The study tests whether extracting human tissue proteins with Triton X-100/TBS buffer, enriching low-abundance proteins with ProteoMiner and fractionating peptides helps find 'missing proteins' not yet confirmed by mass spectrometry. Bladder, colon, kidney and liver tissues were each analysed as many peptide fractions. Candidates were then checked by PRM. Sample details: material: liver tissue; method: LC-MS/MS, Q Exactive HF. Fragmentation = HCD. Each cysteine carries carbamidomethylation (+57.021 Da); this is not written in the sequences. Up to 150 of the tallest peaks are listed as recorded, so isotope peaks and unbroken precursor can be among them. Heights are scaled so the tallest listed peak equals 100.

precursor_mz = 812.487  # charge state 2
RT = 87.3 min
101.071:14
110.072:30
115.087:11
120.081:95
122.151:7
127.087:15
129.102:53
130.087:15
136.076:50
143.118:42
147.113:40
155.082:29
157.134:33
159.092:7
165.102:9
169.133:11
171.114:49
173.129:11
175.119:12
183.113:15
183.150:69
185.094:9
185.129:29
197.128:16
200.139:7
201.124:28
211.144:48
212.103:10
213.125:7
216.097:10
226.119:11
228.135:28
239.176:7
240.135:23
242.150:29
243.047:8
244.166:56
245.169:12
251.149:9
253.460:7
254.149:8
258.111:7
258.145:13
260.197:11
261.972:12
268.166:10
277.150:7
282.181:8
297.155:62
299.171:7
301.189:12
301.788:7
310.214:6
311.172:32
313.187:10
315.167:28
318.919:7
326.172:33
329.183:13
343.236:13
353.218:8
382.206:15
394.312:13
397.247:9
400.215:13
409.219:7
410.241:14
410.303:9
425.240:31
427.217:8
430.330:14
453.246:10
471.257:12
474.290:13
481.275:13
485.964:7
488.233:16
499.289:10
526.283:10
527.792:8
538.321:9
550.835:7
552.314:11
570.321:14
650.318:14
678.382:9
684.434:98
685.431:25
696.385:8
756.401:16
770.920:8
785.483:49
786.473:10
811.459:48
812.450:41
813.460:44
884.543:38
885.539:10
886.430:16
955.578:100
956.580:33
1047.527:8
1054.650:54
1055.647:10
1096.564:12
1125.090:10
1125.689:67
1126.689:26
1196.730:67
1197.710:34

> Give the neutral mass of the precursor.
Mass (neutral) 1622.959 Da, computed as (m/z − 1.00728) × 2.

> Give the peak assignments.
y1-H2O 129.102
y1-NH3 130.087
a2 143.118
y1 147.113
b2 171.114
a3 200.139
internal AGS 216.097
b3 228.135
internal GSI-H2O 240.135
internal AAV 242.150
internal GSI 258.145
y2 260.197
b4-H2O 297.155
internal AAVA 313.187
b4 315.167
internal PLD 326.172
internal AGSI 329.183
b5-H2O 410.241
internal PLDV 425.240
internal TPLD 427.217
y4 474.290
b6-H2O 481.275
b6 499.289
internal PLDVL 538.321
b7-H2O 552.314
b7 570.321
y6 684.434
y7 785.483
y8 884.543
y8 isotope 885.539
y9 955.578
y9 isotope 956.580
y10 1054.650
y10 isotope 1055.647
y11 1125.689
y11 isotope 1126.689
y12 1196.730

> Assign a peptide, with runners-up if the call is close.
VAGSIAAVAVTPLDVLK [very strong]

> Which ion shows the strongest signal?
m/z 955.578 is labelled y9, which refers to the last 9 residues (AVTPLDVLK), charge 1+.

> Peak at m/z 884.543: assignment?
m/z 884.543 is assigned as y8, that is, the last 8 residues (VTPLDVLK), charge 1+.

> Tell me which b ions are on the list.
b2, b3, b4, b6 and b7.

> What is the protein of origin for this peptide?
Mitochondrial glutamate carrier 2 (SLC25A18, Q9H1K4), residues 230 to 246.